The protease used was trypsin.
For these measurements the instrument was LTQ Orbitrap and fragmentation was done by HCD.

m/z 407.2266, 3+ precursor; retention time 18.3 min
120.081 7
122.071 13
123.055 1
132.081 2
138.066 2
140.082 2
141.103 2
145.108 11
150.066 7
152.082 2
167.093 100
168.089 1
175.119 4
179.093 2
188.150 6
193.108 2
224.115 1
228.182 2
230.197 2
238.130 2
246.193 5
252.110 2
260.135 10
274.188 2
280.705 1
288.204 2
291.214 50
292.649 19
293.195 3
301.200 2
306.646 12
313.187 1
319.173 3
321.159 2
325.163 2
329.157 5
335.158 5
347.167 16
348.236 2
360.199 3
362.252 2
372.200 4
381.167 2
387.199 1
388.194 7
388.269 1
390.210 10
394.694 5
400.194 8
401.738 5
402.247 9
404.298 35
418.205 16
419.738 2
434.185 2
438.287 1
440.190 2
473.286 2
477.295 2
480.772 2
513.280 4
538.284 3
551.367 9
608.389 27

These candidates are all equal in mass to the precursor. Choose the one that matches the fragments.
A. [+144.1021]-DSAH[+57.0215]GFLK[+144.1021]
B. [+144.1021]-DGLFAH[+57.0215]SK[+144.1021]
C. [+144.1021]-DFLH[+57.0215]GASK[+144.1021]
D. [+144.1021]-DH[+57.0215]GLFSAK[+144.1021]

Answer: A

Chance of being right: 0.90
Peak labels: y1 at 291.21 | y2 at 404.30 | y3 at 551.37 | y4 at 608.39 | y5++ at 401.74 | y7++ at 480.77 | b1 at 260.14 | b2 at 347.17 | b3 at 418.21 | b4++ at 306.65 | b5++ at 335.16 | y1-NH3 at 274.19 | b2-H2O at 329.16 | b3-H2O at 400.19 | a2 at 319.17 | a3 at 390.21 | internal H[+57.0215]G-CO at 224.12 | internal H[+57.0215]G at 252.11 | imm. F at 120.08 | whole tag at 145.11